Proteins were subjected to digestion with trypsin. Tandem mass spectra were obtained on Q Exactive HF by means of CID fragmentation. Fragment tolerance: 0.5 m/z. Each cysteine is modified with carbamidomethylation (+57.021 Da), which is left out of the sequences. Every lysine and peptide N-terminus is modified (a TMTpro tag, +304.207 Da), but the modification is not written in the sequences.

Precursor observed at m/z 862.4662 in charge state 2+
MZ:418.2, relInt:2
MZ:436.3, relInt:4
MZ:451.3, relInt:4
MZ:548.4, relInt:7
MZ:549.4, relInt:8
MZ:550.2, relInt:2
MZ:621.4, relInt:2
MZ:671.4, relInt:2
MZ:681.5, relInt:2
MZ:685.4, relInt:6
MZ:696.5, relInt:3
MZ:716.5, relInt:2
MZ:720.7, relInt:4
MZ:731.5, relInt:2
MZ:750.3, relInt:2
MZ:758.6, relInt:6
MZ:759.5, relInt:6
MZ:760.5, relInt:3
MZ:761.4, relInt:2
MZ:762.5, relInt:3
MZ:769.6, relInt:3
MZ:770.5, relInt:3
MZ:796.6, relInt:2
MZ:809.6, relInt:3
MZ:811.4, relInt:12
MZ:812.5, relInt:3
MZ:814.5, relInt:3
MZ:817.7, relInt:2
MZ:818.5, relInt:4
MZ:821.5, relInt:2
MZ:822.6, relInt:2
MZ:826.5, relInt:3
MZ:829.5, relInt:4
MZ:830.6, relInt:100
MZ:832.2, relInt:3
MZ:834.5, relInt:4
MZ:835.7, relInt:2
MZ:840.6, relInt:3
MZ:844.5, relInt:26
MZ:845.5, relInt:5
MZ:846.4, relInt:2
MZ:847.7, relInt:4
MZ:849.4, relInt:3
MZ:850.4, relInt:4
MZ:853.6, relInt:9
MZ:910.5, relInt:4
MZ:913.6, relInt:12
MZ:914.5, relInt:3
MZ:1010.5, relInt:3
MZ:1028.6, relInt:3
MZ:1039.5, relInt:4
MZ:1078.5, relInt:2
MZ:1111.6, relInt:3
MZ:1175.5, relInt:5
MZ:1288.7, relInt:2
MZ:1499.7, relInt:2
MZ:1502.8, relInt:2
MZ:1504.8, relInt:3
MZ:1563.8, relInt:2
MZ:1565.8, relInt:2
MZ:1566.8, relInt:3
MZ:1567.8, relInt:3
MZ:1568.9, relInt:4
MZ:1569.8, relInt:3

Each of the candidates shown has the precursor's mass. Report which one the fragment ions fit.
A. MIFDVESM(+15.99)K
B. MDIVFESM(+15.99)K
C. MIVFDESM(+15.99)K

A, that is, MIFDVESM(+15.99)K. Tally of matched b and y ions: 13 for A, 7 for B and 9 for C.

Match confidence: 0.99
Annotation: 436.3 = b1, 451.3 = y1, 549.4 = b2, 550.2 = b2 isotope, 685.4 = y3, 696.5 = b3, 811.4 = b4, 812.5 = b4 isotope, 814.5 = y4, 853.6 = parent-H2O^2+, 910.5 = b5, 913.6 = y5, 914.5 = y5 isotope, 1010.5 = y6-H2O, 1028.6 = y6, 1039.5 = b6, 1175.5 = y7, 1288.7 = y8